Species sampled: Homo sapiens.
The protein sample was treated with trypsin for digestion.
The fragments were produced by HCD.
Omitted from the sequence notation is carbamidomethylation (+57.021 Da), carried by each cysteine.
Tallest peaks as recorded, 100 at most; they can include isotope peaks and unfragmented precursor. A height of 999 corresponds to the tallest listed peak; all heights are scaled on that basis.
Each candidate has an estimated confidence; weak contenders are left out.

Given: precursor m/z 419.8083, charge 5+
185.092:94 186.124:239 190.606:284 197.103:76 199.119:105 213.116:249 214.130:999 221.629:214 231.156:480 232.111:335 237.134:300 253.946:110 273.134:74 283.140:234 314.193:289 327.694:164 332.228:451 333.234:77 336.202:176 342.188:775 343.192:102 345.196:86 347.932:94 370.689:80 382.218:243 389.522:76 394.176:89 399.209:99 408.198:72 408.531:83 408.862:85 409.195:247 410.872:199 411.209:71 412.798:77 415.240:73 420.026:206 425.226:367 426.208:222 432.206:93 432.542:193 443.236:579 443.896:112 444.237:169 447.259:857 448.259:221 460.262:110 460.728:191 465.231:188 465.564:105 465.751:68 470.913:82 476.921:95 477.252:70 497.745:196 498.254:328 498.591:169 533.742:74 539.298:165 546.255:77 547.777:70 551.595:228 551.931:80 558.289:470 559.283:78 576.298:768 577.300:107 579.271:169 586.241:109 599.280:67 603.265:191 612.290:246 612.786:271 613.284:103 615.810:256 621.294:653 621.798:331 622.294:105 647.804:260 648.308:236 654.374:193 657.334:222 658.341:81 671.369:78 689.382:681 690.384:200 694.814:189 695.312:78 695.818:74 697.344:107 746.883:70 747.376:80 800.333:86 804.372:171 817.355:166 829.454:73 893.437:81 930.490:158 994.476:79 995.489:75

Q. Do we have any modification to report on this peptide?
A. Yes. What should be reported: oxidation on M12.

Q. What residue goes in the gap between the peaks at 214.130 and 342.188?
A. Delta = 128.058; match: glutamine (Q) (residue mass 128.059).

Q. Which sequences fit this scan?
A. RGQTCVVHYTGM[Oxidation]LEDGKK (prob. 0.99)

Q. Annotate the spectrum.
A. 214.130 [b(2)] | 447.259 [y(4)] | 342.188 [b(3)] | 576.298 [y(5)] | 689.382 [y(6)] | 621.294 [b(11)-H2O++] | 443.236 [b(4)] | 558.289 [y(5)-H2O] | 332.228 [y(3)] | 425.226 [b(4)-H2O] | 621.798 [b(11)-H2O++ isotope] | 498.254 [y(13)+++] | 237.134 [internal-VH] | 314.193 [a(3)] | 647.804 [y(11)++] | 615.810 [y(11)-CH4SO++] | 213.116 [b(4)-H2O++] | 186.124 [internal-GK] | 648.308 [y(11)++ isotope] | 551.595 [y(14)+++] | 426.208 [b(4)-NH3] | 448.259 [y(4) isotope] | 690.384 [y(6) isotope] | 497.745 [y(9)++] | 603.265 [b(5)] | 460.728 [b(8)-H2O++] | 694.814 [b(12)-H2O++] | 465.231 [y(12)+++] | 336.202 [internal-VVH] | 498.591 [y(13)+++ isotope] | 579.271 [y(10)++] | 444.237 [b(4) isotope] | 930.490 [y(9)-CH4SO] | 586.241 [b(5)-NH3] | 577.300 [y(5) isotope] | 697.344 [y(12)++] | 465.564 [y(12)+++ isotope] | 622.294 [b(11)-H2O++ 2nd isotope] | 343.192 [b(3) isotope] | 432.206 [y(11)+++] | 345.196 [y(6)++] | 893.437 [y(8)] | 551.931 [y(14)+++ isotope] | 994.476 [y(9)] | 671.369 [y(6)-H2O] | 695.312 [b(12)-H2O++ isotope] | 333.234 [y(3) isotope] | 197.103 [b(2)-NH3] | 695.818 [b(12)-H2O++ 2nd isotope] | 415.240 [a(4)] | 746.883 [y(13)++] | 465.751 [y(9)-CH4SO++]

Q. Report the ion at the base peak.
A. m/z 214.130 = b(2); the first 2 residues (RG), charge 1+.

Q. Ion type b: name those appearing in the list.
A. b2, b3, b4 and b5.

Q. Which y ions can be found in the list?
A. y3, y4, y5, y6, y8, y9, y10, y11, y12, y13 and y14.

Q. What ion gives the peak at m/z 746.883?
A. That peak, m/z 746.883, is y(13)++: the last 13 residues (VVHYTGMLEDGKK), charge 2+.